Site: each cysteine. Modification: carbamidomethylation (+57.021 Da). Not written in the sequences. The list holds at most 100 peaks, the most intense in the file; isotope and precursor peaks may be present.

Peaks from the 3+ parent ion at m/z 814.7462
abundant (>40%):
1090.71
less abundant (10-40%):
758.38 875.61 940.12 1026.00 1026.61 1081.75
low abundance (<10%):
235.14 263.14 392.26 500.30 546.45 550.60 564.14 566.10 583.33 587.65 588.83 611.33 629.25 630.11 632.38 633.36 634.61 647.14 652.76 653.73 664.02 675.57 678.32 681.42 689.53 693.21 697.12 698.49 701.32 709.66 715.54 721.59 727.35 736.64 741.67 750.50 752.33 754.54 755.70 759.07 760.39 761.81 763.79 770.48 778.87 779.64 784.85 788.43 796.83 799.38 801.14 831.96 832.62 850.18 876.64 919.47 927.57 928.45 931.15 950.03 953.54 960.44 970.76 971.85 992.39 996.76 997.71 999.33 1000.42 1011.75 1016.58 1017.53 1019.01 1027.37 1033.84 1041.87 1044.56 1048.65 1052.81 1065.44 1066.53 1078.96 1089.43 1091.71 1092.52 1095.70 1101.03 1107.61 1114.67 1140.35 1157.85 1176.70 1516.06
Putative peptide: YVEGDESFPIESGIK[Label:13C(6)15N(2)]DITDAIK[Label:13C(6)15N(2)]
Match confidence: 99%
Calculated mass: 2441.2184 Da | Precursor error: -0.7 ppm | Intensity explained: 68% | Bond coverage: 8 of 21 | From protein: Diaminopimelate decarboxylase (lysA, A0A0H3KCP4) | Species: Staphylococcus aureus | Order not fixed by the main ion series: P9-K22
Fragment matches: 758.38 = y14(2+), 831.96 = y15(2+), 875.61 = y16(2+), 940.12 = y17(2+), 997.71 = y18(2+), 1026.00 = y19(2+), 1090.71 = y20(2+), 727.35 = y20(3+), 1140.35 = y21(2+), 263.14 = b2, 693.21 = b6, 1081.75 = y20-18(2+)

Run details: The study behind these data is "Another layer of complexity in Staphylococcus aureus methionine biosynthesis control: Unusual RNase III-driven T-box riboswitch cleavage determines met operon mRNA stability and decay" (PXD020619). The sample was sourced from Staphylococcus aureus subsp. aureus str. Newman. Digestion protease: trypsin. Fragmentation method: CID. Fragment masses are of low resolution, good to about 0.5 m/z.